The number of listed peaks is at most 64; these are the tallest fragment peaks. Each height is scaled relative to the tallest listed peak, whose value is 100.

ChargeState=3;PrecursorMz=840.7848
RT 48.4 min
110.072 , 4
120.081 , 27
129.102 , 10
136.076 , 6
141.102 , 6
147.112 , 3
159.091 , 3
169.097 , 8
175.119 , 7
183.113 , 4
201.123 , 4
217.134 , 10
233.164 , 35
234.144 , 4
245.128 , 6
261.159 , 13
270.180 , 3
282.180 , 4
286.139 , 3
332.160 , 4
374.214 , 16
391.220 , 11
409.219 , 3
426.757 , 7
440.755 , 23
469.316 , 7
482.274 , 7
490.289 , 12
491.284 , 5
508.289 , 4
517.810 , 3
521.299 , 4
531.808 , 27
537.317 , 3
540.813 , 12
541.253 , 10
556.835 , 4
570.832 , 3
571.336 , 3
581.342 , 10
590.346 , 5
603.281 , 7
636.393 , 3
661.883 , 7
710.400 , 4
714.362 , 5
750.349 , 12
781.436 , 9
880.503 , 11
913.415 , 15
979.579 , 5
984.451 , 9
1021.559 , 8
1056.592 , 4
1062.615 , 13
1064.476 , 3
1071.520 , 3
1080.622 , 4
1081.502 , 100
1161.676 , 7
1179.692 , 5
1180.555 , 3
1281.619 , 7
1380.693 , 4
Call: (carb)-YLGKKVTHAVVTVPAYFNDAQR
Reliability: almost certain
Molecular formula: C115H178N32O32; Monoisotopic mass: 2519.3285 Da; Mass error: +1.6 ppm; Bond coverage: 12 of 21; Source protein: Endoplasmic reticulum chaperone BiP (HSPA5, P11021); Neutral mass: 2519.333 Da; Stretches of unproven order: Y1-A9, A20-Q21
Interpreted peaks:
- 110.07: immonium H
- 120.08: immonium F
- 136.08: immonium Y
- 141.10: int(PA-CO)
- 169.10: int(PA)
- 175.12: y1
- 183.11: int(VT-H2O)
- 201.12: int(VT)
- 245.13: y4^2
- 270.18: int(AVV)
- 332.16: int(PAY)
- 374.21: y3
- 409.22: int(VTHA)
- 521.30: b9^2
- 541.25: y9^2
- 570.83: b10^2
- 571.34: b10^2 M+1
- 603.28: y5
- 661.88: b12-H2O^2
- 750.35: y6
- 913.42: y7
- 984.45: y8
- 1064.48: y9-NH3
- 1081.50: y9
- 1180.56: y10
- 1281.62: y11
- 1380.69: y12

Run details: Sample: Homo sapiens. Precursor fragmentation: HCD.